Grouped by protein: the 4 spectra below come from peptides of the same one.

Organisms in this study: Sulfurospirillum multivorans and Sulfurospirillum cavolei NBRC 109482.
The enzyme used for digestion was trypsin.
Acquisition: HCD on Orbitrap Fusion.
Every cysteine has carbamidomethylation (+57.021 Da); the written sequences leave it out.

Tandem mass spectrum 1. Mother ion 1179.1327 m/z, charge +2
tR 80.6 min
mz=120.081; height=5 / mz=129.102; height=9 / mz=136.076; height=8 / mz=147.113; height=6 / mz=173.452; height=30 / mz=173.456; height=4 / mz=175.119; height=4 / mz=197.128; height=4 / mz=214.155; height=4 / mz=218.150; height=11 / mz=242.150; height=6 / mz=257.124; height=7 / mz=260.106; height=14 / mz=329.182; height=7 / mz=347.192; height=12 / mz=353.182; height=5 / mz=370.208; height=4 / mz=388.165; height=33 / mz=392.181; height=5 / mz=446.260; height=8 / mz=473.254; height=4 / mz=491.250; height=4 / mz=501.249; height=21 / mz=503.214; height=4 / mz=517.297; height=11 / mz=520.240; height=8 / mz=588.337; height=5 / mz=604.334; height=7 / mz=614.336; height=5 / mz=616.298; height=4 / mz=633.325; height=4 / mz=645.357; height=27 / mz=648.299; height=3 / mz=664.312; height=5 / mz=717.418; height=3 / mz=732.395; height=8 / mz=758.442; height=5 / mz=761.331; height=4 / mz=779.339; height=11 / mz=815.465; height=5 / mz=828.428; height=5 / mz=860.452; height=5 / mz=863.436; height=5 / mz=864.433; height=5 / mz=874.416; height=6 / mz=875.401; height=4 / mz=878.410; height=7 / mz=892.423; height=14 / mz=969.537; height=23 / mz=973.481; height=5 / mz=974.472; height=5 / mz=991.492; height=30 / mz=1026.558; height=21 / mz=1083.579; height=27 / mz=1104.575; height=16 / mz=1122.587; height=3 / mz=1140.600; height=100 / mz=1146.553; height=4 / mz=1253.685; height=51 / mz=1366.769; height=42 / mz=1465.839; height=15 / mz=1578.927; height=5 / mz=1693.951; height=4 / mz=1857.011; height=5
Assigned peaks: 147.113 = y(1) +K, 218.150 = y(2) +A, 347.192 = y(3) +E, 446.260 = y(4) +V, 517.297 = y(5) +A, 588.337 = y(6) +A, 645.357 = y(7) +G, 758.442 = y(8) +I, 815.465 = y(9) +G, 969.537 = y(11) +PG, 1026.558 = y(12) +G, 1083.579 = y(13) +G, 1140.600 = y(14) +G, 1253.685 = y(15) +I, 1366.769 = y(16) +I, 1465.839 = y(17) +V, 1578.927 = y(18) +L, 1693.951 = y(19) +D, 1857.011 = y(20) +Y, 260.106 = b(2) +MQ, 388.165 = b(3) +Q, 501.249 = b(4) +I, 664.312 = b(5) +Y, 779.339 = b(6) +D, 892.423 = b(7) +L, 991.492 = b(8) +V, 1104.575 = b(9) +I, 129.102 = y(1)-H2O, 329.182 = y(3)-H2O, 1122.587 = y(14)-H2O, 761.331 = b(6)-H2O, 874.416 = b(7)-H2O, 875.401 = b(7)-NH3, 973.481 = b(8)-H2O, 974.472 = b(8)-NH3, 473.254 = a(4), 864.433 = a(7), 214.155 = internal QI-CO, 242.150 = internal QI, 257.124 = internal QQ, 370.208 = internal QQI, 392.181 = internal IYD, 491.250 = internal YDLV, 520.240 = internal QIYD, 136.076 = imm Y
Rank 1: MQQIYDLVIIGGGPGGIGAAVEAK - confident, 99%

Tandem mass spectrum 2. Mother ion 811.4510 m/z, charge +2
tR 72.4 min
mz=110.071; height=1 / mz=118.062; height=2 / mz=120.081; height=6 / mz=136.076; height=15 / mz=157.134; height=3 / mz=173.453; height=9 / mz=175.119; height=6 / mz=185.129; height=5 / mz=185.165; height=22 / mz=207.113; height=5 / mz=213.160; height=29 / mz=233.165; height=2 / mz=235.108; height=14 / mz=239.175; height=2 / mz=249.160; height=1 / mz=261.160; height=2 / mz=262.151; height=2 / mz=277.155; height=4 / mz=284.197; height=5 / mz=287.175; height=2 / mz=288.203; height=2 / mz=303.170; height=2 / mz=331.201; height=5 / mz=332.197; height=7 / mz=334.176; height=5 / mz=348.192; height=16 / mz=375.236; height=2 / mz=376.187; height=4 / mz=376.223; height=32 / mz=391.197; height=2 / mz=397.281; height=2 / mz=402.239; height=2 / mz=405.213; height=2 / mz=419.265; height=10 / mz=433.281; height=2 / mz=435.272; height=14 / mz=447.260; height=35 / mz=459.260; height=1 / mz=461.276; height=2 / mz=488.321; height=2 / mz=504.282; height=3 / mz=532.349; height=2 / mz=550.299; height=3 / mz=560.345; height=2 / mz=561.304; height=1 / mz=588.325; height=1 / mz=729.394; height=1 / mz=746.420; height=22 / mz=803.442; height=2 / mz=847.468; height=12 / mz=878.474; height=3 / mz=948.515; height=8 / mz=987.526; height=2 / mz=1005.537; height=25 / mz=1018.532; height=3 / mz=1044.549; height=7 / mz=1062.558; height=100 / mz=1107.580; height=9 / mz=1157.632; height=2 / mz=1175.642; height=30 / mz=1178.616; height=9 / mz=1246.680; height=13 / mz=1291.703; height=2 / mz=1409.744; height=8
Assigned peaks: 175.119 = y(1) +R, 288.203 = y(2) +L, 435.272 = y(3) +F, 550.299 = y(4) +D, 746.420 = y(6) +PV, 847.468 = y(7) +T, 948.515 = y(8) +T, 1005.537 = y(9) +G, 1062.558 = y(10) +G, 1175.642 = y(11) +I, 588.325 = y(11)^2, 1246.680 = y(12) +A, 1409.744 = y(13) +Y, 213.160 = b(2) +VI, 376.223 = b(3) +Y, 447.260 = b(4) +A, 560.345 = b(5) +I, 729.394 = y(6)-NH3, 987.526 = y(9)-H2O, 1044.549 = y(10)-H2O, 1157.632 = y(11)-H2O, 185.165 = a(2), 419.265 = a(4), 532.349 = a(5), 157.134 = internal AI-CO, 185.129 = internal AI, 207.113 = internal YA-CO, 233.165 = internal FL-CO, 235.108 = internal YA, 249.160 = internal IY-CO, 261.160 = internal FL, 277.155 = internal IY, 348.192 = internal IYA, 376.187 = internal DFL, 405.213 = internal YAIG, 461.276 = internal IYAI, 120.081 = imm F, 136.076 = imm Y
Rank 1: VIYAIGGTTPVDFLR - confident, 99%

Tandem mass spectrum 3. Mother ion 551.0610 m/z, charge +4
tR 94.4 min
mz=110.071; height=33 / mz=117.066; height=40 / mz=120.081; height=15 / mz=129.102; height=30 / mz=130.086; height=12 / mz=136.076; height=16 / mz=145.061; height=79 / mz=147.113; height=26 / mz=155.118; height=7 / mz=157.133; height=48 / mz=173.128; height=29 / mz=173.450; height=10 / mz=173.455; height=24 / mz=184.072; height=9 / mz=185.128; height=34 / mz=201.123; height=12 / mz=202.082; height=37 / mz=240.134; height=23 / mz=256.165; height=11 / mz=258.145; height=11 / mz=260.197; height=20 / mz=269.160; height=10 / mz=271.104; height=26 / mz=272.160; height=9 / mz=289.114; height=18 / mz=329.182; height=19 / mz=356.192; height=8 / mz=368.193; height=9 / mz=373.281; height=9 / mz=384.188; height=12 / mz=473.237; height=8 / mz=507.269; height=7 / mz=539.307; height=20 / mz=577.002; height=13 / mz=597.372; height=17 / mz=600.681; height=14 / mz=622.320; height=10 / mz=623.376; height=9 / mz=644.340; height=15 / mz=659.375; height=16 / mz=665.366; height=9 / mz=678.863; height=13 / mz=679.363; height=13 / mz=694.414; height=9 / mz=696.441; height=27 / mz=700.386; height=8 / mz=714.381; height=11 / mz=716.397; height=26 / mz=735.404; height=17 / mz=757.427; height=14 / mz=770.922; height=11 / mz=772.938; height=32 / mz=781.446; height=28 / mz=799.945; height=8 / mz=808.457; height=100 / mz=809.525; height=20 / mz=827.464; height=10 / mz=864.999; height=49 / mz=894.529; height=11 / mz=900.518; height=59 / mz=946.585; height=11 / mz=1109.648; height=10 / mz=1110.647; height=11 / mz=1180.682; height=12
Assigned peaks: 147.113 = y(1) +K, 260.197 = y(2) +L, 373.281 = y(3) +I, 597.372 = y(5) +SH, 696.441 = y(6) +V, 809.525 = y(7) +I, 946.585 = y(8) +H, 1109.648 = y(9) +Y, 1180.682 = y(10) +A, 659.375 = y(11)^2 +H, 716.397 = y(12)^2 +N, 772.938 = y(13)^2 +L, 808.457 = y(14)^2 +A, 539.307 = y(14)^3, 864.999 = y(15)^2 +I, 577.002 = y(15)^3, 900.518 = y(16)^2 +A, 600.681 = y(16)^3, 145.061 = b(2) +SG, 202.082 = b(3) +G, 289.114 = b(4) +S, 473.237 = b(6) +IA, 129.102 = y(1)-H2O, 130.086 = y(1)-NH3, 799.945 = y(14)-NH3^2, 184.072 = b(3)-H2O, 271.104 = b(4)-H2O, 384.188 = b(5)-H2O, 117.066 = a(2), 157.133 = internal IA-CO, 173.128 = internal SI-CO, 185.128 = internal IA, 201.123 = internal SI, 240.134 = internal GSI-H2O, 256.165 = internal AIA, 258.145 = internal GSI, 272.160 = internal SIA, 329.182 = internal GSIA, 110.071 = imm H, 136.076 = imm Y, 1110.647 = y(9) M+1
Rank 1: SGGSIAIALNHAYHIVSHILK - confident, 99%

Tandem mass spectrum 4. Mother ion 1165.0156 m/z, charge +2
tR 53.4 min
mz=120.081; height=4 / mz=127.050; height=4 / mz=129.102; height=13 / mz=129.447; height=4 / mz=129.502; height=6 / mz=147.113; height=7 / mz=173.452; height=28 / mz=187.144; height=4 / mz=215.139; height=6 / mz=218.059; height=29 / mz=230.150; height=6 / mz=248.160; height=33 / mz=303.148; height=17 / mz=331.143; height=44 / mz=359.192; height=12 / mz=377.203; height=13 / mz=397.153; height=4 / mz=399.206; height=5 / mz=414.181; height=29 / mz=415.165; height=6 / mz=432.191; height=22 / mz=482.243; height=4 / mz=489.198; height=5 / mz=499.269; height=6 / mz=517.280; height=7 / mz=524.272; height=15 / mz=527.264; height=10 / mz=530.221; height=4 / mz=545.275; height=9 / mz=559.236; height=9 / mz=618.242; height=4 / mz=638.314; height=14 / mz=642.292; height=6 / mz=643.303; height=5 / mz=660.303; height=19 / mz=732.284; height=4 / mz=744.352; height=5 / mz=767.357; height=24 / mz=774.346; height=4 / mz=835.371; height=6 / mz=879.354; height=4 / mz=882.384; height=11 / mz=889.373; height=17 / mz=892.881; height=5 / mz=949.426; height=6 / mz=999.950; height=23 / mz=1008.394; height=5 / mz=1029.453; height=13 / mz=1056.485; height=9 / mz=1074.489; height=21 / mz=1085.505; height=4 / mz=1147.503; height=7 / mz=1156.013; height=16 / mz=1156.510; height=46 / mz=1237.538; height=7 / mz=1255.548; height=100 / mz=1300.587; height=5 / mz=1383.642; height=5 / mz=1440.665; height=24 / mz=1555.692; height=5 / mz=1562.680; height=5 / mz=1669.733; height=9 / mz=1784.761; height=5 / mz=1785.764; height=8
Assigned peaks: 147.113 = y(1) +K, 248.160 = y(2) +T, 377.203 = y(3) +E, 524.272 = y(4) +F, 638.314 = y(5) +N, 767.357 = y(6) +E, 882.384 = y(7) +D, 1029.453 = y(8) +F, 1255.548 = y(10) +PE, 1383.642 = y(11) +K, 1440.665 = y(12) +G, 1555.692 = y(13) +D, 1669.733 = y(14) +N, 835.371 = y(14)^2, 1784.761 = y(15) +D, 892.881 = y(15)^2, 949.426 = y(16)^2 +L, 999.950 = y(17)^2 +T, 1056.485 = y(18)^2 +I, 218.059 = b(2) +CG, 331.143 = b(3) +I, 432.191 = b(4) +T, 545.275 = b(5) +L, 660.303 = b(6) +D, 774.346 = b(7) +N, 889.373 = b(8) +D, 1074.489 = b(10) +GK, 1300.587 = b(12) +PE, 1562.680 = b(14) +FD, 129.102 = y(1)-H2O, 230.150 = y(2)-H2O, 359.192 = y(3)-H2O, 1237.538 = y(10)-H2O, 414.181 = b(4)-H2O, 527.264 = b(5)-H2O, 642.292 = b(6)-H2O, 303.148 = a(3), 517.280 = a(5), 1156.013 = p-H2O^2, 1156.510 = p-NH3^2, 187.144 = internal IT-CO, 215.139 = internal IT, 489.198 = internal PEFD, 618.242 = internal PEFDE, 732.284 = internal PEFDEN, 120.081 = imm F, 1785.764 = y(15) M+1
Rank 1: CGITLDNDGKPEFDENFETK - confident, 99%

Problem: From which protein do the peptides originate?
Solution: Thioredoxin reductase (SMUL_1623, A0AA86ANX5, Sulfurospirillum multivorans).

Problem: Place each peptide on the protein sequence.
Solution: MQQIYDLVIIGGGPGGIGAAVEAK (1-24), VIYAIGGTTPVDFLR (246-260), CGITLDNDGKPEFDENFETK (262-281), SGGSIAIALNHAYHIVSHILK (295-315).

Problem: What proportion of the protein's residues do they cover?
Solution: A total of 80 of 317 residues (25%).